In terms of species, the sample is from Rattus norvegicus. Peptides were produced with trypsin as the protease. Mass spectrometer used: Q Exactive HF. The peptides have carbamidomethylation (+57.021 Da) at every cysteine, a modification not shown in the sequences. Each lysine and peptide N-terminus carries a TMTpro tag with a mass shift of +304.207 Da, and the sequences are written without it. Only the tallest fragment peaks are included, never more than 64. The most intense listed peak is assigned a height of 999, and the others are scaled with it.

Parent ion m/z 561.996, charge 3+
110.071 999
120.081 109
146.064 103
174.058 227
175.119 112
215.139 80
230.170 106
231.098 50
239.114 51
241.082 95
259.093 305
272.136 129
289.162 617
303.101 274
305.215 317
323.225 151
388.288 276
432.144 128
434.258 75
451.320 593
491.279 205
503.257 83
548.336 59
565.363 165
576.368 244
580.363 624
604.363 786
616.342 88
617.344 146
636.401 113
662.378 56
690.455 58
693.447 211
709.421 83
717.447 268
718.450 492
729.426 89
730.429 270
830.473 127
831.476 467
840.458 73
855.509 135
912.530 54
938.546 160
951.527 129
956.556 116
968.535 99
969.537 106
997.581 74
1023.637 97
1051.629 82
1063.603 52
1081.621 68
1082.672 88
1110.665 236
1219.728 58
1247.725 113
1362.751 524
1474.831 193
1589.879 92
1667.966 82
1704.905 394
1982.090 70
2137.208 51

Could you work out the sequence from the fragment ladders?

Given a precursor m/z of 561.996 and a charge of 3+, the neutral mass equals 1682.966 Da.

y ladder, starting at 19.018 for water plus a proton, read from the C-terminus:
y1 175.119: +156.101 = R
y2 289.162: +114.043 = N
y4 503.257: +214.095 = a gap that could be D + V
y5 616.342: +113.085 = L/I
y6 729.426: +113.084 = L/I
y7 830.473: +101.047 = T
Delta mass, final y ion to intact peptide (MH+): 853.50 = an unread stretch

b series, N-terminal end first, starting from the mass of a proton (1.007):
b1 434.258: +433.251 = E with the terminal +304.21
b2 491.279: +57.021 = G
b3 604.363: +113.084 = L/I
b4 717.447: +113.084 = L/I

Between the cleavages of b 717.447 and y 830.473, by the precursor mass: 137.06 = H

The steps fix EGLLHTLL{214.095}NR, where a mass stands for residues that they leave open. Each L may be isoleucine.

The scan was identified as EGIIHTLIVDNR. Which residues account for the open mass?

VD accounts for the 214.095 gap (calc. 214.095).
Total: 1682.964 Da calculated, 1682.966 Da from the precursor.

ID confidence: high
Labelled peaks: y1 (175.12); y2 (289.16); y4 (503.26); y5 (616.34); y6 (729.43); y7 (830.47); b1 (434.26); b2 (491.28); b3 (604.36); b4 (717.45); y2-NH3 (272.14); a3 (576.37); Imm-H (110.07); cleaved tag (305.22)